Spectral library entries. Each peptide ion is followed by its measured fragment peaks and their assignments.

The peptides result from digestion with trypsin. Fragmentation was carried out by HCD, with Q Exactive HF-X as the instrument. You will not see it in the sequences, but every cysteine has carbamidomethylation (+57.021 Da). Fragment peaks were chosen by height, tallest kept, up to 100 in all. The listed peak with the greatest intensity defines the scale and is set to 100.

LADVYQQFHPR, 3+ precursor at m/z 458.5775
101.073	8	immonium Q
120.083	41	immonium F
127.088	3	?
129.104	9	?
130.088	6	?
136.078	12	immonium Y
142.125	4	?
143.120	3	?
147.115	8	?
153.105	2	?
155.084	4	?
157.136	13	a2
158.095	2	y1-17
171.115	14	?
172.074	8	?
175.121	17	y1
181.100	4	?
185.131	6	b2
185.168	4	?
187.112	7	?
187.147	93	?
199.110	6	?
200.143	4	?
201.126	2	?
207.115	3	?
215.142	19	?
217.101	2	?
219.153	5	?
228.137	4	?
232.144	3	?
238.122	2	?
240.137	2	?
247.148	3	?
249.163	2	?
257.164	3	?
269.128	8	?
272.175	14	y2
285.159	7	?
286.144	2	?
292.134	3	?
300.161	3	b3
300.949	3	?
345.229	6	?
354.220	6	?
358.223	4	?
361.156	2	?
370.176	3	?
375.212	3	?
382.215	10	?
384.220	2	?
385.261	8	?
389.151	2	?
392.730	10	?
398.207	2	y6-17^2+
399.243	69	?
407.758	6	?
409.235	4	y3
416.267	17	?
426.926	3	?
432.927	8	?
455.267	3	?
464.303	2	?
465.253	3	?
483.263	9	?
486.284	2	?
488.249	5	y7^2+
514.300	2	?
521.321	3	?
525.304	2	?
529.354	3	?
530.787	26	?
532.317	3	?
534.313	2	?
549.834	16	?
556.308	6	y4
571.806	3	?
580.323	100	?
587.343	2	?
598.361	13	?
636.864	6	?
644.400	9	?
659.381	2	?
683.397	5	?
684.368	8	y5
697.422	2	?
715.438	28	?
767.423	4	?
769.448	3	?
770.428	7	?
775.393	3	?
779.425	3	?
797.438	7	?
804.409	3	?
812.426	6	y6
814.508	16	?
896.481	3	?
957.524	2	?
975.493	5	y7
985.513	3	?
1043.540	3	?
Confidence: 99%

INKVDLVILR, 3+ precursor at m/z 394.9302
101.073	3	?
116.072	2	?
120.083	5	?
129.104	51	?
130.088	4	?
147.115	6	?
156.116	2	?
158.094	3	y1-17
173.131	46	?
175.105	2	?
175.122	33	y1
183.115	6	?
183.152	3	?
184.110	5	?
185.168	9	int(LV-28)
187.147	8	?
193.142	8	?
197.168	2	?
198.126	4	?
199.183	4	int(IL-28)
201.126	17	int(DL-28)
201.149	4	y3^2+
209.096	14	?
211.110	3	b2-17
213.163	3	int(LV)
215.142	3	?
216.814	2	?
225.137	3	?
226.122	15	?
227.178	4	int(IL)
228.138	3	b2
229.120	2	int(DL)
242.189	4	?
243.149	15	int(NK)
244.170	2	?
260.200	4	?
271.180	10	y2-17
282.185	2	?
285.669	4	b5^2+
288.207	39	y2
300.941	4	?
307.181	3	?
309.186	9	?
312.694	2	?
317.222	3	?
319.702	2	?
324.207	3	?
325.192	6	?
328.216	4	?
339.208	2	b3-17
342.217	14	int(NKV)
343.204	2	int(KVD)
353.186	2	?
355.238	2	?
356.232	3	b3
358.217	2	?
366.255	2	?
373.256	4	?
377.749	3	?
384.264	4	y3-17
385.746	2	?
401.293	100	y3
410.281	2	?
414.279	3	y7^2+
419.005	2	?
428.293	2	?
438.280	2	b4-17
440.224	2	?
455.303	4	b4
456.289	6	int(KVDL)
457.243	5	int(NKVD)
469.319	2	y8-18^2+
478.326	10	y8^2+
483.318	9	?
487.329	5	?
500.363	34	y4
504.325	15	?
518.322	3	?
525.310	2	?
526.835	7	y9-17^2+
535.352	12	y9^2+
542.335	3	a5
552.318	2	b5-18
553.307	5	b5-17
570.332	19	b5
575.347	3	?
584.346	5	?
588.381	37	?
598.335	2	?
613.447	15	y5
624.378	3	?
655.420	2	a6
665.406	2	b6-18
666.392	3	b6-17
669.403	3	?
683.420	21	b6
728.476	34	y6
782.487	3	b7
827.546	33	y7
829.537	2	?
Confidence: 99%